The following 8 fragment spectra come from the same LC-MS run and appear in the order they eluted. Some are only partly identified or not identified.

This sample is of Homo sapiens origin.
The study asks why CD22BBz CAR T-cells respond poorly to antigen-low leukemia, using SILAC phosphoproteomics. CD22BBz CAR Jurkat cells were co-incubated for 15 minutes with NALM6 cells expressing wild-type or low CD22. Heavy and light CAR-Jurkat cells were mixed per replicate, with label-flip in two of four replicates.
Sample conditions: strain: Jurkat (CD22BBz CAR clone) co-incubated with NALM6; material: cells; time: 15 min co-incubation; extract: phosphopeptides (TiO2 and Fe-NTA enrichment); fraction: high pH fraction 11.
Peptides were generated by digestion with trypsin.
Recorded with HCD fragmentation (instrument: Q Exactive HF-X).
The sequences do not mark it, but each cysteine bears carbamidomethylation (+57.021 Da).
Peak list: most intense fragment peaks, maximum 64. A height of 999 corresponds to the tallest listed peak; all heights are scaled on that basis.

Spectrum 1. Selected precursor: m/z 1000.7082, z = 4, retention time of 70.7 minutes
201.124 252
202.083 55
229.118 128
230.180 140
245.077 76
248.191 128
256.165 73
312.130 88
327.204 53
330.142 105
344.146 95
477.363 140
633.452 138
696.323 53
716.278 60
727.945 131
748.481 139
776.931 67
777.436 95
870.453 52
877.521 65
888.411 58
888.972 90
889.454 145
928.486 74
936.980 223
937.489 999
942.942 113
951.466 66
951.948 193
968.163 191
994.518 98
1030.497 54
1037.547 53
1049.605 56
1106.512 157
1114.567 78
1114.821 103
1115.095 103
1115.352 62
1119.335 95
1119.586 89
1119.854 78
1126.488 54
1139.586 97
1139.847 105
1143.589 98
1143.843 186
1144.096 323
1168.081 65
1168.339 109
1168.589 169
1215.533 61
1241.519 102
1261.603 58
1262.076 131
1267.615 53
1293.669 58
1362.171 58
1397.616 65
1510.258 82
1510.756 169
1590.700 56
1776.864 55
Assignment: DLDENEVER[Label:13C(6)]PEEENAS[Phospho]ANPPSGIEDETAENGVPK[Label:2H(4)]PK[Label:2H(4)]
Confidence: moderate
Also possible: DLDENEVER[Label:13C(6)]PEEENASANPPS[Phospho]GIEDETAENGVPK[Label:2H(4)]PK[Label:2H(4)] - very weak; DLDENEVER[Label:13C(6)]PEEENASANPPSGIEDET[Phospho]AENGVPK[Label:2H(4)]PK[Label:2H(4)] - very weak
Positional isomers that this scan does not fully resolve.
Fragment ions (first sequence): [(201.124, "a2"), (229.118, "b2"), (230.180, "y2-H2O"), (248.191, "y2"), (344.146, "b3"), (477.363, "y4"), (633.452, "y6"), (716.278, "b6"), (928.486, "y18-NH3 2+"), (936.980, "y18 2+"), (1106.512, "b9"), (1261.603, "y24-NH3 2+"), (1590.700, "b13")]

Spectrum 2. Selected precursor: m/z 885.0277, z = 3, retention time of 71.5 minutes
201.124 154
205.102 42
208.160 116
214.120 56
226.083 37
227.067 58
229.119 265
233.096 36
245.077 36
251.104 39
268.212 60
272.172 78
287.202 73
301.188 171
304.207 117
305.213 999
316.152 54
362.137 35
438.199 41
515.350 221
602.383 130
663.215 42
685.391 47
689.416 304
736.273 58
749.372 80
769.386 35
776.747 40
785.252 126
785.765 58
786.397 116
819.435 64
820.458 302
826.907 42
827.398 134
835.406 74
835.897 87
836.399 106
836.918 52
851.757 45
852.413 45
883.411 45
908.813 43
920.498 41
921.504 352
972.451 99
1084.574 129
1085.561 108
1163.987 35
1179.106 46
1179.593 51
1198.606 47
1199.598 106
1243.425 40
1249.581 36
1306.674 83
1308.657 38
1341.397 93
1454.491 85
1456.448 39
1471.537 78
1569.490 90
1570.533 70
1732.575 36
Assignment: LDSSEMDHS[Phospho]ENEDYTMSSPLPGK[Label:2H(4)]
Confidence: weak
Also possible: LDSS[Phospho]EMDHSENEDYTMSSPLPGK[Label:2H(4)] - very weak
Positional isomers that this scan does not fully resolve.
Fragment ions (first sequence): [(201.124, "a2"), (205.102, "internal TM-CO"), (208.160, "y2"), (227.067, "internal ED-H2O"), (229.119, "b2"), (233.096, "internal TM"), (245.077, "internal ED"), (287.202, "y3-H2O"), (305.213, "y3"), (316.152, "b3"), (515.350, "y5"), (602.383, "y6"), (689.416, "y7"), (736.273, "b13-H3PO4 2+"), (776.747, "b13-NH3 2+"), (785.252, "b13 2+"), (820.458, "y8"), (921.504, "y9"), (1084.574, "y10"), (1163.987, "y21-H3PO4 2+"), (1199.598, "y11"), (1454.491, "b12"), (1471.537, "b13-H3PO4"), (1732.575, "b14")]

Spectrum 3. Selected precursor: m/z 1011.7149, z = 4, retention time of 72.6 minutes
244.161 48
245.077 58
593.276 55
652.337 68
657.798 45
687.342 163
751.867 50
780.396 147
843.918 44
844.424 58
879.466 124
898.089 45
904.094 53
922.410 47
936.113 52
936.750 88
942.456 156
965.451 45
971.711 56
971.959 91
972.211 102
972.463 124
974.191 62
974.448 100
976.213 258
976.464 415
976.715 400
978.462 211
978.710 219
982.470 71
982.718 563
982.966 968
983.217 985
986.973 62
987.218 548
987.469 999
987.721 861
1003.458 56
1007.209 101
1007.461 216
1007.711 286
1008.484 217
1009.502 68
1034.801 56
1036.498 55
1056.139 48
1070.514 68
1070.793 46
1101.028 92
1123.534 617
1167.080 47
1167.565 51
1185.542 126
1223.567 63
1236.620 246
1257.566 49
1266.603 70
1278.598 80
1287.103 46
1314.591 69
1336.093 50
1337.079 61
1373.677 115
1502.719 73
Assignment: K[Label:2H(4)]ELNSNHDGADETS[Phospho]EK[Label:2H(4)]EQQEAIEHIDEVQNEIDR[Label:13C(6)]
Confidence: weak
Also possible: K[Label:2H(4)]ELNSNHDGADET[Phospho]SEK[Label:2H(4)]EQQEAIEHIDEVQNEIDR[Label:13C(6)] - very weak
Positional isomers that this scan does not fully resolve.
Fragment ions (first sequence): [(244.161, "b2-H2O"), (593.276, "b11 2+"), (652.337, "y5"), (657.798, "b12 2+"), (687.342, "y11 2+"), (751.867, "y12 2+"), (780.396, "y6"), (843.918, "y14 2+"), (844.424, "y14 2+ iso1"), (879.466, "y7"), (922.410, "b16 2+"), (936.750, "b24 3+"), (942.456, "b8"), (974.448, "b25 3+"), (987.218, "precursor-H3PO4 4+"), (987.469, "precursor-H3PO4 4+ iso1"), (987.721, "precursor-H3PO4 4+ iso2"), (1007.209, "precursor-H2O 4+"), (1007.461, "precursor-NH3 4+"), (1007.711, "precursor-NH3 4+ iso1"), (1034.801, "y26 3+"), (1036.498, "y17 2+"), (1070.514, "b10"), (1101.028, "y18 2+"), (1123.534, "y9"), (1167.080, "y19 2+"), (1185.542, "b11"), (1236.620, "y10"), (1287.103, "b23-H3PO4 2+"), (1314.591, "b12"), (1336.093, "b23 2+"), (1373.677, "y11"), (1502.719, "y12")]

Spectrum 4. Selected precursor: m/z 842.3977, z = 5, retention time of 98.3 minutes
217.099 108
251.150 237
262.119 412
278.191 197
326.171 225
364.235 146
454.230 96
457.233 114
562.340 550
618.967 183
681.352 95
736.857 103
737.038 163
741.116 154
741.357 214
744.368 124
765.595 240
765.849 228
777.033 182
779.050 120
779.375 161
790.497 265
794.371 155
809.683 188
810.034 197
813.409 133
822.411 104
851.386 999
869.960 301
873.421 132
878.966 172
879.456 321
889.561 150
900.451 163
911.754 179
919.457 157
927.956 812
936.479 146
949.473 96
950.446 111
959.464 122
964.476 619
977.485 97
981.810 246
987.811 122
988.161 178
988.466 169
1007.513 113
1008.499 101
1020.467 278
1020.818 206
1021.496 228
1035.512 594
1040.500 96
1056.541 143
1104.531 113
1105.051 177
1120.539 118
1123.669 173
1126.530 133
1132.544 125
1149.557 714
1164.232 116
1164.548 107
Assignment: LHIAEDDGIANPLDQETS[Phospho]PASVPNHESS[Phospho]PHVSQALLPR[Label:13C(6)]
Confidence: moderate
Also possible: LHIAEDDGIANPLDQETS[Phospho]PASVPNHES[Phospho]SPHVSQALLPR[Label:13C(6)] - very weak; LHIAEDDGIANPLDQET[Phospho]SPASVPNHESS[Phospho]PHVSQALLPR[Label:13C(6)] - very weak
Positional isomers that this scan does not fully resolve.
Fragment ions (first sequence): [(251.150, "b2"), (278.191, "y2"), (326.171, "internal PLD"), (364.235, "b3"), (454.230, "internal PLDQ"), (562.340, "y10 2+"), (618.967, "y16 3+"), (737.038, "y20 3+"), (790.497, "y7"), (794.371, "b7"), (813.409, "y14-H2O 2+"), (822.411, "y14 2+"), (851.386, "b8"), (878.966, "y16-H3PO4 2+"), (889.561, "y8"), (927.956, "y16 2+"), (936.479, "a9"), (964.476, "b9"), (977.485, "y17 2+"), (1007.513, "a10"), (1020.467, "y27 3+"), (1035.512, "b10"), (1056.541, "y19 2+"), (1105.051, "y20 2+"), (1123.669, "y10"), (1132.544, "b11-NH3"), (1149.557, "b11")]

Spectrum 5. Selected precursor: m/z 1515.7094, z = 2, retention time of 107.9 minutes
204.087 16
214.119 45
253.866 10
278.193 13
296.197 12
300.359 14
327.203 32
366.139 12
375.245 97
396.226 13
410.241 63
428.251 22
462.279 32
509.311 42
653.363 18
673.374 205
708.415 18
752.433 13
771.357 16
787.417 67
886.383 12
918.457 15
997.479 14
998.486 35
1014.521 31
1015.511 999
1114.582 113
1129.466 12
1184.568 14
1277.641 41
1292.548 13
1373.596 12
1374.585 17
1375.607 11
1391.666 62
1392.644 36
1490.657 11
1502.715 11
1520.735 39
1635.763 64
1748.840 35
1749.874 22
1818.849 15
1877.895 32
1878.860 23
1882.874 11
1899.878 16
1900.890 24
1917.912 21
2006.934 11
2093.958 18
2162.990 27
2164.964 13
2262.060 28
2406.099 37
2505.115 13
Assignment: NVLTVGSVS[Phospho]SEELDENYVPMNPNSPPR[Label:13C(6)]
Confidence: weak
Also possible: NVLTVGS[Phospho]VSSEELDENYVPMNPNSPPR[Label:13C(6)] - very weak; NVLTVGSVSS[Phospho]EELDENYVPMNPNSPPR[Label:13C(6)] - very weak
Positional isomers that this scan does not fully resolve.
Fragment ions (first sequence): [(214.119, "b2"), (278.193, "y2"), (327.203, "b3"), (375.245, "y3"), (410.241, "b4-H2O"), (428.251, "b4"), (462.279, "y4"), (509.311, "b5-H2O"), (653.363, "b7-H2O"), (673.374, "y6"), (752.433, "b8-H2O"), (787.417, "y7"), (918.457, "y8"), (998.486, "y9-NH3"), (1015.511, "y9"), (1114.582, "y10"), (1277.641, "y11"), (1502.715, "y13-H2O"), (1520.735, "y13"), (1635.763, "y14"), (1748.840, "y15"), (1818.849, "b17-H3PO4"), (1877.895, "y16"), (1917.912, "b18-H3PO4"), (2006.934, "y17"), (2093.958, "y18"), (2162.990, "y19-H3PO4"), (2262.060, "y20-H3PO4"), (2406.099, "y22-H3PO4")]

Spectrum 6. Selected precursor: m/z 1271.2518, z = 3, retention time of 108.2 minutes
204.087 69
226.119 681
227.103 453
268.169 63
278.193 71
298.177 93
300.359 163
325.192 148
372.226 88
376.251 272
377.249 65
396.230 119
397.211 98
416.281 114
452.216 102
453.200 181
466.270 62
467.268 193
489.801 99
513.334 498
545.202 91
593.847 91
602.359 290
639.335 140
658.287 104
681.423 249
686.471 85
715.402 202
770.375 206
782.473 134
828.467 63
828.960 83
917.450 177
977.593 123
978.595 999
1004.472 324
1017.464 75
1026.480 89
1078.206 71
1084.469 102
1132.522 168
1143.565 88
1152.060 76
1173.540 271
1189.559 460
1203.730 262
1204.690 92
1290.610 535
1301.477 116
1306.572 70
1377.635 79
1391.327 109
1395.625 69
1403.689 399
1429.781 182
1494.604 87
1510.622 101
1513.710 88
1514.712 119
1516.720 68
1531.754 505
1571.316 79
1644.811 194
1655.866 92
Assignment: STST[Phospho]PNVHM[Oxidation]VSTTAPMDSNLIQLTGQSFSTDAAGSR[Label:13C(6)]
Confidence: weak
Also possible: S[Phospho]TSTPNVHM[Oxidation]VSTTAPMDSNLIQLTGQSFSTDAAGSR[Label:13C(6)] - very weak; STS[Phospho]TPNVHM[Oxidation]VSTTAPMDSNLIQLTGQSFSTDAAGSR[Label:13C(6)] - very weak; STSTPNVHM[Oxidation]VS[Phospho]TTAPMDSNLIQLTGQSFSTDAAGSR[Label:13C(6)] - very weak
Positional isomers that this scan does not fully resolve.
Fragment ions (first sequence): [(268.169, "y2"), (325.192, "y3"), (396.230, "y4"), (467.268, "y5"), (545.202, "internal PMDSN"), (658.287, "internal PMDSNL"), (770.375, "y8"), (917.450, "y9"), (1004.472, "y10"), (1084.469, "b20 2+"), (1132.522, "y11"), (1189.559, "y12"), (1290.610, "y13"), (1395.625, "b26-H2O 2+"), (1403.689, "y14"), (1510.622, "b14"), (1513.710, "y15-H2O"), (1514.712, "y15-NH3"), (1531.754, "y15"), (1644.811, "y16")]

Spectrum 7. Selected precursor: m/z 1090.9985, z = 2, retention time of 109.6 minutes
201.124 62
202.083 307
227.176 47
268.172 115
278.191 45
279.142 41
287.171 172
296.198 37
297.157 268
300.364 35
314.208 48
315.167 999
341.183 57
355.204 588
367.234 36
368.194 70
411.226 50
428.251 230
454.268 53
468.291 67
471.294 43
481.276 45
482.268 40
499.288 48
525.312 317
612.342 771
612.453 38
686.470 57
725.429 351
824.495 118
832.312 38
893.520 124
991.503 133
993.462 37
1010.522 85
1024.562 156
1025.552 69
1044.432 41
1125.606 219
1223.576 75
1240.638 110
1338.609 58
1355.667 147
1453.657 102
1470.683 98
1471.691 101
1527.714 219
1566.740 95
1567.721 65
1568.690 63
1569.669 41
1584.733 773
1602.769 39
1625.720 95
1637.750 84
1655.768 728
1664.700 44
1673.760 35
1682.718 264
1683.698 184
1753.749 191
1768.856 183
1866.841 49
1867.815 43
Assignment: NSLLAGGDDDTMS[Phospho]VISGISSR[Label:13C(6)]
Confidence: very strong
Fragment ions: [(201.124, "internal SL"), (202.083, "b2"), (227.176, "internal LL"), (268.172, "y2"), (287.171, "a3"), (296.198, "internal SLL-H2O"), (297.157, "b3-H2O"), (314.208, "internal SLL"), (315.167, "b3"), (355.204, "y3"), (411.226, "b4-NH3"), (428.251, "b4"), (468.291, "y4"), (471.294, "a5"), (481.276, "b5-H2O"), (482.268, "b5-NH3"), (499.288, "b5"), (525.312, "y5"), (612.342, "y6"), (725.429, "y7"), (824.495, "y8"), (893.520, "y9-H3PO4"), (991.503, "y9"), (1024.562, "y10-H3PO4"), (1125.606, "y11-H3PO4"), (1223.576, "y11"), (1240.638, "y12-H3PO4"), (1338.609, "y12"), (1355.667, "y13-H3PO4"), (1453.657, "y13"), (1470.683, "y14-H3PO4"), (1471.691, "b15-H3PO4"), (1527.714, "y15-H3PO4"), (1569.669, "b15"), (1584.733, "y16-H3PO4"), (1655.768, "y17-H3PO4"), (1664.700, "y16-H2O"), (1682.718, "y16"), (1753.749, "y17"), (1768.856, "y18-H3PO4"), (1866.841, "y18")]

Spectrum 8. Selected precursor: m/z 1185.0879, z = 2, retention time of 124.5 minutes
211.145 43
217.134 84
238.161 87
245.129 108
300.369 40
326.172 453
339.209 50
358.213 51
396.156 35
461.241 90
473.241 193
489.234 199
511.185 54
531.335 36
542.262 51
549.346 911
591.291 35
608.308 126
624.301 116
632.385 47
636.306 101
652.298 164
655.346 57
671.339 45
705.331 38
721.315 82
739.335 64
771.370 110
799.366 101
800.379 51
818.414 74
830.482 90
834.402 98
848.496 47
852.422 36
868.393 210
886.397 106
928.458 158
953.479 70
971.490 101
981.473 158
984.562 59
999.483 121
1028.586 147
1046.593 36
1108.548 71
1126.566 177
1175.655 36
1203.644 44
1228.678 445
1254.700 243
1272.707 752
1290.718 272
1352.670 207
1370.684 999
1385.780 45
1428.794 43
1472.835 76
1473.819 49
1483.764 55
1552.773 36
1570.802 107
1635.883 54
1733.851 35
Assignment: FPLDYYSIPFPTPTT[Phospho]PLTGR[Label:13C(6)]
Confidence: strong
Fragment ions: [(211.145, "internal PL"), (217.134, "a2"), (238.161, "y2"), (245.129, "b2"), (326.172, "internal PLD"), (339.209, "y3"), (358.213, "b3"), (461.241, "internal YSIP"), (473.241, "b4"), (489.234, "internal PLDY"), (531.335, "y5-H2O"), (549.346, "y5"), (608.308, "a5"), (632.385, "y6-H3PO4"), (636.306, "b5"), (652.298, "internal PLDYY"), (739.335, "internal PLDYYS"), (771.370, "a6"), (799.366, "b6"), (830.482, "y8-H3PO4"), (868.393, "b7-H2O"), (886.397, "b7"), (928.458, "y8"), (971.490, "a8"), (981.473, "b8-H2O"), (999.483, "b8"), (1028.586, "y10-H3PO4"), (1108.548, "y10-H2O"), (1126.566, "y10"), (1175.655, "y11-H3PO4"), (1272.707, "y12-H3PO4"), (1352.670, "y12-H2O"), (1370.684, "y12"), (1385.780, "y13-H3PO4"), (1472.835, "y14-H3PO4"), (1483.764, "y13"), (1570.802, "y14"), (1635.883, "y15-H3PO4"), (1733.851, "y15")]